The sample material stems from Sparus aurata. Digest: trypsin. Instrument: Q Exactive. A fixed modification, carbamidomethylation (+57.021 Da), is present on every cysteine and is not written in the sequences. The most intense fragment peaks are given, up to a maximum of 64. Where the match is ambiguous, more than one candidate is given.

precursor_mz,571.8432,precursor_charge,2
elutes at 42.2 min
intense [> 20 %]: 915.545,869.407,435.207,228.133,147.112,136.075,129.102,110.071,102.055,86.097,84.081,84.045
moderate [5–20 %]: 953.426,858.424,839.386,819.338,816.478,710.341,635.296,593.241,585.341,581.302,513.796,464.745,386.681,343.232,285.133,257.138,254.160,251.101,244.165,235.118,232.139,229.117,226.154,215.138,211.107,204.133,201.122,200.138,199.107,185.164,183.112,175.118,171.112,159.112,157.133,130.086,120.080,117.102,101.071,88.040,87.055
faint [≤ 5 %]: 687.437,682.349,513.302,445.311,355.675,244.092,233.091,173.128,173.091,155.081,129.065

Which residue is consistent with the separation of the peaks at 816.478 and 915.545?
gap=99.067; residue=valine (V); residue mass=99.068

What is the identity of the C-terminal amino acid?
The residue is lysine (K).

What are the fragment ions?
[(84.045, "imm(E-H2O)"), (84.081, "imm(K-NH3)"), (86.097, "imm(L/I)"), (101.071, "imm(Q)"), (102.055, "imm(E)"), (129.102, "y1-H2O"), (130.086, "y1-NH3"), (147.112, "y1"), (200.138, "a2"), (211.107, "b2-NH3"), (228.133, "b2"), (445.311, "y4"), (513.302, "y9-H2O++"), (513.796, "y9-NH3++"), (687.437, "y6"), (816.478, "y7"), (915.545, "y8")]

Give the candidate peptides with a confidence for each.
VQVELEGLKK, probability 99%

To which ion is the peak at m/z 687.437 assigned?
The annotation at m/z 687.437 is y6, which stands for the last 6 residues (LEGLKK), charge 1+.

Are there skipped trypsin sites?
1, namely after K9.

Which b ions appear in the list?
b2.

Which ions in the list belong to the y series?
y1, y4, y6, y7 and y8.